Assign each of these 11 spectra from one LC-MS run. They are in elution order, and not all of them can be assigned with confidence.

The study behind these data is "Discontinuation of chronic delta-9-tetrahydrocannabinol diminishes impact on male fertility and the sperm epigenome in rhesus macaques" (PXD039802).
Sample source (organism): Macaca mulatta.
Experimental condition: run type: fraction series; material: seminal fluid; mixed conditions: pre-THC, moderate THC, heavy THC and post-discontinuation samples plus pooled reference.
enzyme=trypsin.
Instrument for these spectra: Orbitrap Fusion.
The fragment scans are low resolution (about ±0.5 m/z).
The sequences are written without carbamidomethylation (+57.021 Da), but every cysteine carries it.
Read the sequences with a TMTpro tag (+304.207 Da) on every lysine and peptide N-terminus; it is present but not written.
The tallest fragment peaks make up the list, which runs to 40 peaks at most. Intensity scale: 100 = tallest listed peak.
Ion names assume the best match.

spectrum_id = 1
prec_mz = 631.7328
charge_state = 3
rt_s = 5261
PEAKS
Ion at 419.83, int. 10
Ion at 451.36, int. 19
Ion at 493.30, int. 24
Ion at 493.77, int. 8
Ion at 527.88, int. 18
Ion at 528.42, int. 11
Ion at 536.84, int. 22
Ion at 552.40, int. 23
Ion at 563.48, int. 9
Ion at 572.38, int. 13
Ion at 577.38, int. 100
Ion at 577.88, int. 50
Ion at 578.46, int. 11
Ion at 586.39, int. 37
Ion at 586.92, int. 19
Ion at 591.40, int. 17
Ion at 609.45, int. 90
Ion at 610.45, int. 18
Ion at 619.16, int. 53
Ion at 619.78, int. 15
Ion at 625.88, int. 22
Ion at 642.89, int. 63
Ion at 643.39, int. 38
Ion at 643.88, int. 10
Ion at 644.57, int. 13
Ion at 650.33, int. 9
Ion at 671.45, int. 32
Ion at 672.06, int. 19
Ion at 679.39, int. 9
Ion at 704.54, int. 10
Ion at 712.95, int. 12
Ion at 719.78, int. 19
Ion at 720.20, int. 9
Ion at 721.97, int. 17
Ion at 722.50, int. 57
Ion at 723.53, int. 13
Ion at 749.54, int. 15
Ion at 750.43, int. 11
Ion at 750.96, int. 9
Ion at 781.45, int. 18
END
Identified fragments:
m/z 451.36: y1 +K
m/z 552.40: y2 +T
m/z 609.45: y3 +G
m/z 722.50: y4 +L
m/z 419.83: b5^2
m/z 493.30: b6^2 +F
m/z 536.84: b7^2 +S
m/z 586.39: b8^2 +V
m/z 642.89: b9^2 +L
m/z 671.45: b10^2 +G
m/z 721.97: b11^2 +T
m/z 591.40: y3-18
m/z 577.38: b8-18^2
m/z 610.45: y3 iso1
m/z 723.53: y4 iso1
Peptide candidates:
1) LIIHGFSVLGTK - firm
Calculated monoisotopic mass: 1892.1744 Da; Matched intensity: 56%

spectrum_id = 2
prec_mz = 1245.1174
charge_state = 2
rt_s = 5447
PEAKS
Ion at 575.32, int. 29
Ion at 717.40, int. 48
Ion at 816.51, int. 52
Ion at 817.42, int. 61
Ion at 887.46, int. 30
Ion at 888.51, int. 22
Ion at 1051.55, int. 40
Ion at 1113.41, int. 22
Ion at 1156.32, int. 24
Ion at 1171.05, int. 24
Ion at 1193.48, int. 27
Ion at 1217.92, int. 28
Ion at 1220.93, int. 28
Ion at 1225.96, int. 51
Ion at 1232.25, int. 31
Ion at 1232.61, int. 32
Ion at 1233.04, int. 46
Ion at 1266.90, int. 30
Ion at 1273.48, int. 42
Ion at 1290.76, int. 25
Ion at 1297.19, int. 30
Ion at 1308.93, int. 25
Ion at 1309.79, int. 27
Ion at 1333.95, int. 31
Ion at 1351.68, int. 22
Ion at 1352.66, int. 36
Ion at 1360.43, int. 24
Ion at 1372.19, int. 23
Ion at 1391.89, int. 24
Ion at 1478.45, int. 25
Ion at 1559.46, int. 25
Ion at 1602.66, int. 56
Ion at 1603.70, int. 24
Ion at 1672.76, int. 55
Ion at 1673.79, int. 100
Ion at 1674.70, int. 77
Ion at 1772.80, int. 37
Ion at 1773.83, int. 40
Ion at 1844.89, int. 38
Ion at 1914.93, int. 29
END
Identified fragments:
m/z 1352.66: y11
m/z 1602.66: y13 +SY
m/z 1673.79: y14 +A
m/z 1772.80: y15 +V
m/z 1914.93: y17 +AA
m/z 575.32: b3 +AAQ
m/z 717.40: b5 +AA
m/z 816.51: b6 +V
m/z 887.46: b7 +A
m/z 888.51: b7 iso1
m/z 1603.70: y13 iso1
m/z 1674.70: y14 iso1
m/z 1773.83: y15 iso1
Peptide candidates:
1) AAQAAVASYNMGSN(+0.98)SLYYFR - speculative
2) AAQAAVASYN(+0.98)MGSNSLYYFR - speculative
3) AAQAAVASYNMGSNSLYYFR selected as M+1 - speculative

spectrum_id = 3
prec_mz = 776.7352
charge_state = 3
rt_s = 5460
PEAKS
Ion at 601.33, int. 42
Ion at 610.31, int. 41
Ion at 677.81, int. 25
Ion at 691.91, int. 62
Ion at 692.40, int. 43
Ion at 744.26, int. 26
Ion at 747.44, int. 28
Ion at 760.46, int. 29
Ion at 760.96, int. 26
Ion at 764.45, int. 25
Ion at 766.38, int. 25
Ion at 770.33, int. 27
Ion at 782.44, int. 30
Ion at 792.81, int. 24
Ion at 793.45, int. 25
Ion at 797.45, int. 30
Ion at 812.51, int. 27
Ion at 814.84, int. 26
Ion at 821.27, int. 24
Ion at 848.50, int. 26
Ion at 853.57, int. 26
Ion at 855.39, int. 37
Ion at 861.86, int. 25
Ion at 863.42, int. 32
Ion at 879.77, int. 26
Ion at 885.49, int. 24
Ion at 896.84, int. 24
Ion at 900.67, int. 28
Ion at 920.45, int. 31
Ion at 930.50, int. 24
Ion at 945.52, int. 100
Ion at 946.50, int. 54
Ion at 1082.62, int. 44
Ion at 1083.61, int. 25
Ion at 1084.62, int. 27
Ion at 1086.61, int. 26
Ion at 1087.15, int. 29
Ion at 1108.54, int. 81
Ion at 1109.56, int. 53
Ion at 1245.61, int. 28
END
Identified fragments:
m/z 782.44: y6
m/z 945.52: y7 +Y
m/z 1108.54: y8 +Y
m/z 1245.61: y9 +H
m/z 747.44: b6
m/z 848.50: b7 +T
m/z 1082.62: b9 +FS
m/z 610.31: b10^2 +H
m/z 691.91: b11^2 +Y
m/z 920.45: b14^2 +YYM
m/z 764.45: y6-18 or b12-18^2
m/z 855.39: y14^2 or b13^2
m/z 946.50: y7 iso1
m/z 1083.61: b9 iso1
m/z 1109.56: y8 iso1
Peptide candidates:
1) AVGSGATFSHYYYMILSR selected as M+1 - good
Calculated monoisotopic mass: 2326.1741 Da; Matched intensity: 49%

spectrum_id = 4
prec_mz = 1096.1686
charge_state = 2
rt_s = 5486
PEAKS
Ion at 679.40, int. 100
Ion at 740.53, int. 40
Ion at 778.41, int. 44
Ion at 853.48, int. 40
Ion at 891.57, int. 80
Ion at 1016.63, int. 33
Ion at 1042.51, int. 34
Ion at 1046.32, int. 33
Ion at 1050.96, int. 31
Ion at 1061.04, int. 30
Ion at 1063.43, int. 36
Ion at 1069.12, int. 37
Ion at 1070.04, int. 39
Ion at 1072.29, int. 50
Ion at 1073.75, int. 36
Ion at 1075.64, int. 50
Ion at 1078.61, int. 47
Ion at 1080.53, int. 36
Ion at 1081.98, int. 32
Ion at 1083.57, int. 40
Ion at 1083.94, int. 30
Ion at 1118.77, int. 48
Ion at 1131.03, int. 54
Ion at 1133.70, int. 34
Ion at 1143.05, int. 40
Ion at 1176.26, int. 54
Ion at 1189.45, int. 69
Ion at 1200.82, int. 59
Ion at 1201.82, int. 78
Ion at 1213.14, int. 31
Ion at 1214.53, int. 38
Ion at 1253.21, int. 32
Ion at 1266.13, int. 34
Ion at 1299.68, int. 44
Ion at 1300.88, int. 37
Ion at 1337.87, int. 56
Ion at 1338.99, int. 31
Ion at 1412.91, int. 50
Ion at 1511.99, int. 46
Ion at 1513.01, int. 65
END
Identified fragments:
m/z 679.40: y3 +NNK
m/z 778.41: y4 +V
m/z 891.57: y5 +L
m/z 1337.87: y9
m/z 740.53: b4
m/z 853.48: b5 +L
m/z 1016.63: b6 +Y
m/z 1200.82: b8 +AL
m/z 1412.91: b10 +VL
m/z 1511.99: b11 +V
m/z 1338.99: y9 iso1
Peptide candidates:
1) GLQHLYALVLVNNK selected as M+1 - firm
Calculated monoisotopic mass: 2189.3182 Da; Matched intensity: 32%

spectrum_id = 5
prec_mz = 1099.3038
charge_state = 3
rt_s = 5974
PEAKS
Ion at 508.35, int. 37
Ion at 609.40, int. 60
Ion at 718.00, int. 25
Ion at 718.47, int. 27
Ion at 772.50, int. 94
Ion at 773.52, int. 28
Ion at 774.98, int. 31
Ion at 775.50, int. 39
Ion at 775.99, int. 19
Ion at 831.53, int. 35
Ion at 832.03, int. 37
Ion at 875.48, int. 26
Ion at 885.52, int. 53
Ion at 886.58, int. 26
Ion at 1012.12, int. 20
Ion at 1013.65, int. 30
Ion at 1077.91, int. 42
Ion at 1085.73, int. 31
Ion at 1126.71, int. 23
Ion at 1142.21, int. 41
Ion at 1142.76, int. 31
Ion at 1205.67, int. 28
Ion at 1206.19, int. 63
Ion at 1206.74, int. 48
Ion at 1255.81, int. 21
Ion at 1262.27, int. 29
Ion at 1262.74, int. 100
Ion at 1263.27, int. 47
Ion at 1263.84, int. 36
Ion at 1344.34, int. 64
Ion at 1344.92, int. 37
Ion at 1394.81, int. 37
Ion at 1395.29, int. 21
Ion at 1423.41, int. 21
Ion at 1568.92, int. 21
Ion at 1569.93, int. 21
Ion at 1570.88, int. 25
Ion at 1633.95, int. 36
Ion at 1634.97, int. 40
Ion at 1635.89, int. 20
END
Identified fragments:
m/z 508.35: y2 +GK
m/z 609.40: y3 +T
m/z 772.50: y4 +Y
m/z 885.52: y5 +L
m/z 1013.65: y6 +Q
m/z 1126.71: y7 +L
m/z 1255.81: y8 +E
m/z 1633.95: y12
m/z 718.47: b8^2
m/z 775.50: b9^2 +N
m/z 832.03: b10^2 +I
m/z 875.48: b11^2 +S
m/z 1085.73: b15^2
m/z 1142.21: b16^2 +L
m/z 1206.19: b17^2 +Q
m/z 1262.74: b18^2 +L
m/z 1344.34: b19^2 +Y
m/z 1394.81: b20^2 +T
m/z 1423.41: b21^2 +G
m/z 1012.12: b14-18^2
m/z 773.52: y4 iso1
m/z 886.58: y5 iso1
Peptide candidates:
1) KTAALQN(+0.98)VNISGSFELQLYTGK - speculative
2) KTAALQ(+0.98)NVNISGSFELQLYTGK - speculative
3) KTAALQNVN(+0.98)ISGSFELQLYTGK - speculative

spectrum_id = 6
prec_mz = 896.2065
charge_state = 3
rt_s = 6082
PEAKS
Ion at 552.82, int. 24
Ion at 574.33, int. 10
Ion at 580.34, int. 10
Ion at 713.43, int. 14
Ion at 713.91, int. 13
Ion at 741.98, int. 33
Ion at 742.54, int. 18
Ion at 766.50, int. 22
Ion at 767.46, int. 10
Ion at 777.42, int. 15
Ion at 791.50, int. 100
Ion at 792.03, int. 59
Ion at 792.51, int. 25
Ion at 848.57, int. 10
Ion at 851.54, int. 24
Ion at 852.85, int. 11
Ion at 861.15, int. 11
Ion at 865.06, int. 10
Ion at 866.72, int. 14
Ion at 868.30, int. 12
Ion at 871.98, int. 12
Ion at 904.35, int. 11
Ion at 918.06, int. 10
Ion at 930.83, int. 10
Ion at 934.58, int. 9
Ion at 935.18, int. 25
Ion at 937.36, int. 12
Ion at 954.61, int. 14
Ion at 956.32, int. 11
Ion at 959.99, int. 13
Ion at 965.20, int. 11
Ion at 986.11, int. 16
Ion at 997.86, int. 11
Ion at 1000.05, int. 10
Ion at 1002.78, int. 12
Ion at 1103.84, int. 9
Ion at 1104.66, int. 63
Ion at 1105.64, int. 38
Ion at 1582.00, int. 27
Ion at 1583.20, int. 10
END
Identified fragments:
m/z 580.34: y2 +EK
m/z 766.50: y3 +W
m/z 1104.66: y6 +PQI
m/z 552.82: y6^2
m/z 574.33: b5^2
m/z 713.43: b7^2 +FM
m/z 741.98: b8^2 +G
m/z 1582.00: b9 +V
m/z 791.50: b9^2
m/z 904.35: b11^2 +PQ
m/z 767.46: y3 iso1
m/z 1105.64: y6 iso1
Peptide candidates:
1) VKPTIFMGVPQIWEK selected as M+1 - firm
Calculated monoisotopic mass: 2684.5909 Da; Matched intensity: 46%

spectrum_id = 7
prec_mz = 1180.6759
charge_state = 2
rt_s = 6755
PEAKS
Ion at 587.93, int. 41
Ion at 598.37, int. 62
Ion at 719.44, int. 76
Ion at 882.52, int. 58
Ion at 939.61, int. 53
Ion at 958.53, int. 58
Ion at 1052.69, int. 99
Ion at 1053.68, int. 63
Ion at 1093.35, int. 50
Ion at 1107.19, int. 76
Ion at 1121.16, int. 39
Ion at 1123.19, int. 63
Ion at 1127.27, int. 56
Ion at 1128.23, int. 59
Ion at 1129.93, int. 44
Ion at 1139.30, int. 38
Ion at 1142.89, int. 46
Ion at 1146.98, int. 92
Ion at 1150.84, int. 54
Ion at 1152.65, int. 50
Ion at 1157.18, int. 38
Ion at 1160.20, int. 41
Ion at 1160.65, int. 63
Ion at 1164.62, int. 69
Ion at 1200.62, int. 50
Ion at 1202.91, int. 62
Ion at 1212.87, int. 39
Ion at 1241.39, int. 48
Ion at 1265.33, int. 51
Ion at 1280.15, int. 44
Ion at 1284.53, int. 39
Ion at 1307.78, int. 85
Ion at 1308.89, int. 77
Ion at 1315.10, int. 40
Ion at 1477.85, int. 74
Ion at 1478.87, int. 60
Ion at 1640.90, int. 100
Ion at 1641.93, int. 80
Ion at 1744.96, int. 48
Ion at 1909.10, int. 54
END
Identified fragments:
m/z 598.37: y2 +FK
m/z 958.53: y6
m/z 1160.65: y8 +TT
m/z 1307.78: y9 +F
m/z 1477.85: y11 +GI
m/z 1640.90: y12 +Y
m/z 719.44: b4
m/z 882.52: b5 +Y
m/z 939.61: b6 +G
m/z 1052.69: b7 +I
m/z 1909.10: b15
m/z 1053.68: b7 iso1
m/z 1308.89: y9 iso1
m/z 1478.87: y11 iso1
m/z 1641.93: y12 iso1
Peptide candidates:
1) TTLVYGIFTTSSSVFK selected as M+1 - firm
Calculated monoisotopic mass: 2358.3332 Da; Matched intensity: 45%

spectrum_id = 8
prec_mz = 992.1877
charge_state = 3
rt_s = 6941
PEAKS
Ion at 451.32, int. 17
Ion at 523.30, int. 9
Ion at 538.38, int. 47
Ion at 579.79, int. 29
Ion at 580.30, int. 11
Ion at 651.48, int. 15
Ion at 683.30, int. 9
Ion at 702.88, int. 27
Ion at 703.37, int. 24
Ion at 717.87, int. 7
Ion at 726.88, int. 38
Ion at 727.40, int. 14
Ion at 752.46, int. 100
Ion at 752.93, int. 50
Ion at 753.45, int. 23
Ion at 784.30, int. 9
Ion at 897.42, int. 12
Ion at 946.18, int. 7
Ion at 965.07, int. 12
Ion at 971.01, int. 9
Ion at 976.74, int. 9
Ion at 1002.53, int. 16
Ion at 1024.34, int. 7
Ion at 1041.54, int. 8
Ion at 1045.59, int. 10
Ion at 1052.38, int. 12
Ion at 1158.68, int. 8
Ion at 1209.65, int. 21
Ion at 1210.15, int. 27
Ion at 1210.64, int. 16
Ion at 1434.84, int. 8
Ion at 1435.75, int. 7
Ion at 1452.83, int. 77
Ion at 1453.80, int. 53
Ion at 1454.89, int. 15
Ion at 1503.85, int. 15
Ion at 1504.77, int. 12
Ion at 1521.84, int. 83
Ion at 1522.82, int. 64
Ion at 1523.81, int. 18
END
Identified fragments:
m/z 451.32: y1 +K
m/z 538.38: y2 +S
m/z 651.48: y3 +L
m/z 752.46: y4 +T
m/z 1041.54: y7 +GTM
m/z 1452.83: y10 +PWQ
m/z 726.88: y10^2
m/z 965.07: y14^2
m/z 523.30: b2 +AF
m/z 683.30: b3 +C
m/z 1045.59: b6 +SFQ
m/z 1158.68: b7 +I
m/z 579.79: b7^2
m/z 1521.84: b10 +YTV
m/z 1434.84: y10-18
m/z 717.87: y10-18^2
m/z 1503.85: b10-18
m/z 1209.65: b18-18^2
m/z 1453.80: y10 iso1
m/z 1504.77: b10-18 iso1
m/z 1522.82: b10 iso1
Peptide candidates:
1) AFCSFQIYTVPWQGTMTLSK selected as M+1 - firm
Calculated monoisotopic mass: 2972.5426 Da; Matched intensity: 67%

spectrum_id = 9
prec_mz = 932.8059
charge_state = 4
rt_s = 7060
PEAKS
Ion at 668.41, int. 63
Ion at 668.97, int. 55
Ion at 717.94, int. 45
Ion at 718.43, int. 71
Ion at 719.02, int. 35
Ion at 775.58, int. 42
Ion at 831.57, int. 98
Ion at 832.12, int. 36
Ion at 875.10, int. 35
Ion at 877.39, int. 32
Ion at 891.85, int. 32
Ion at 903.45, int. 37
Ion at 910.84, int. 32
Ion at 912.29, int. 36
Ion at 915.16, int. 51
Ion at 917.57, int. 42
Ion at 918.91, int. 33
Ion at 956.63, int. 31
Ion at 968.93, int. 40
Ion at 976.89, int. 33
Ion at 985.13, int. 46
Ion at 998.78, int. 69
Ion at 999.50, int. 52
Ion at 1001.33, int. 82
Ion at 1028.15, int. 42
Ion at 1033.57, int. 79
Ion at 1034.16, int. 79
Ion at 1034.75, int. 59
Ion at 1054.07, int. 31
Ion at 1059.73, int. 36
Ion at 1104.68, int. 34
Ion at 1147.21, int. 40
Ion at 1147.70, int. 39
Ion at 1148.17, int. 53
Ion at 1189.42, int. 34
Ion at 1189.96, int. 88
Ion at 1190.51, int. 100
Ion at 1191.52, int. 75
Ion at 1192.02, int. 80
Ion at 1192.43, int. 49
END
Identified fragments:
m/z 1033.57: y13^2
m/z 1147.21: y15^2 +NI
m/z 875.10: b11^2
m/z 903.45: b12^2 +G
Peptide candidates:
1) KTAALQNVNISGSFELQLYTGKK selected as M+1 - tentative

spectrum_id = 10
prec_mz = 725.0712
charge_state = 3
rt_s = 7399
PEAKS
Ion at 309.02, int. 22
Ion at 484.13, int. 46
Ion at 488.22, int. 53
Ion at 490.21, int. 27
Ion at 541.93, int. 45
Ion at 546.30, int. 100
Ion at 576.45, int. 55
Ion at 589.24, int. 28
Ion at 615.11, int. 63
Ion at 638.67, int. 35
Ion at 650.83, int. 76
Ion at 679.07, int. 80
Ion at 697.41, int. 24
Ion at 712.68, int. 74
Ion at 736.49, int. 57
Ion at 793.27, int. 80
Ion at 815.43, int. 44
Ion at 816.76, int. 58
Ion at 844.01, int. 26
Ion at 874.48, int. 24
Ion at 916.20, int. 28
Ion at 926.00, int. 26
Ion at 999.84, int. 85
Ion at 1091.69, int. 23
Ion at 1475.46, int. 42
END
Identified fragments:
m/z 488.22: y4
m/z 589.24: y5 +T
m/z 815.43: y7 +IL
m/z 546.30: y10^2 +FAG
m/z 541.93: b6^2
m/z 650.83: b8^2 +FA
m/z 679.07: b9^2 +G
m/z 999.84: b15^2
Peptide candidates:
1) FGQCWVFAGILTTVLR selected as M+1 - good
Calculated monoisotopic mass: 2171.1886 Da; Matched intensity: 42%

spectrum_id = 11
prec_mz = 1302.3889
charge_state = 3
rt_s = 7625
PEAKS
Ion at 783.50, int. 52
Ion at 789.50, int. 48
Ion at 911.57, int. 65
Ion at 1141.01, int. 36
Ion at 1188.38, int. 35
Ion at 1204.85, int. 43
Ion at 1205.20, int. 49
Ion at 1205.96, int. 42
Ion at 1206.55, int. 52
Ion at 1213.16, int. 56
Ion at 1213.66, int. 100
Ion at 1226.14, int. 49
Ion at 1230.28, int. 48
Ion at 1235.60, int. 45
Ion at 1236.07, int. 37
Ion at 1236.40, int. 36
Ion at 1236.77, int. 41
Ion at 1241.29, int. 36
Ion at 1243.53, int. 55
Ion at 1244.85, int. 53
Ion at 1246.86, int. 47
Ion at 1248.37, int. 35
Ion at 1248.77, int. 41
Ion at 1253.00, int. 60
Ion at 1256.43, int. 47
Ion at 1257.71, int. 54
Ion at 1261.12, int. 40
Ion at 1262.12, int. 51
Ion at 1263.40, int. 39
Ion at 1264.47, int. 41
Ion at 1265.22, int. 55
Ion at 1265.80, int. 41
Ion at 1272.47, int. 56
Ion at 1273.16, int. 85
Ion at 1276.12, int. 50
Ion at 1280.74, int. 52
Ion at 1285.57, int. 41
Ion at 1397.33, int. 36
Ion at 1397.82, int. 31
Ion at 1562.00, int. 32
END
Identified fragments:
m/z 783.50: y5
m/z 911.57: y7 +GA
m/z 789.50: b6
m/z 1397.33: b25^2
Peptide candidates:
1) ALASAAPSQNVFFSPVSISVSLAMLSLGAGSSTK selected as M+1 - speculative
2) ALASAAPSQN(+0.98)VFFSPVSISVSLAMLSLGAGSSTK - speculative
3) ALASAAPSQ(+0.98)NVFFSPVSISVSLAMLSLGAGSSTK - speculative